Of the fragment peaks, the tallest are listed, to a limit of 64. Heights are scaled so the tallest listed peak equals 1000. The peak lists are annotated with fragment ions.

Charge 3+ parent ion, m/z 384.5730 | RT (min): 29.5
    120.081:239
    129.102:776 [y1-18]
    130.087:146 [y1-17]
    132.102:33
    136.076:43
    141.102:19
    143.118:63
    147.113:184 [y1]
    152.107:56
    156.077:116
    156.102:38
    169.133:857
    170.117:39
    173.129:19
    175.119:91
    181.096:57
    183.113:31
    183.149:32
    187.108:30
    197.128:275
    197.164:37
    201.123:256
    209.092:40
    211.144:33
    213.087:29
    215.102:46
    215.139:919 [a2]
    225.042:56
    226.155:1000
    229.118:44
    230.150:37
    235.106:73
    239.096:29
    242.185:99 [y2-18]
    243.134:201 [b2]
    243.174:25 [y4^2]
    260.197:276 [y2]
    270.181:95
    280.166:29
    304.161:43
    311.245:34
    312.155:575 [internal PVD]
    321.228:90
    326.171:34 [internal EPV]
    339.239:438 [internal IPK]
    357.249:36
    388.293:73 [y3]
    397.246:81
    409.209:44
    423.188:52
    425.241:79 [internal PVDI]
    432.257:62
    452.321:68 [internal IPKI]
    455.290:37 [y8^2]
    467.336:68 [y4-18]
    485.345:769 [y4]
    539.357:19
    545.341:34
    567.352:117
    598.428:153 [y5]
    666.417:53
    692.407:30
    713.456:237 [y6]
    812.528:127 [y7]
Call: LEPVDIPKIK (high)
Modifications: none | Elemental formula: C54H94N12O15 | Calculated mass: 1150.6962 Da | Error: +0.9 ppm | Share of listed intensity explained: 54% | Bonds covered: 8 of 9 | Protein: Pyruvate carboxylase (AA0117_g6085, A0A177DP67) | Residues: 999-1008 | Precursor neutral mass: 1150.697 Da | Order not fixed by the main ion series: L1-E2

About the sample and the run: Experimental condition: organism: Alternaria alternata; material: resting conidia. The peptides result from digestion with trypsin. MS/MS acquired on Q Exactive.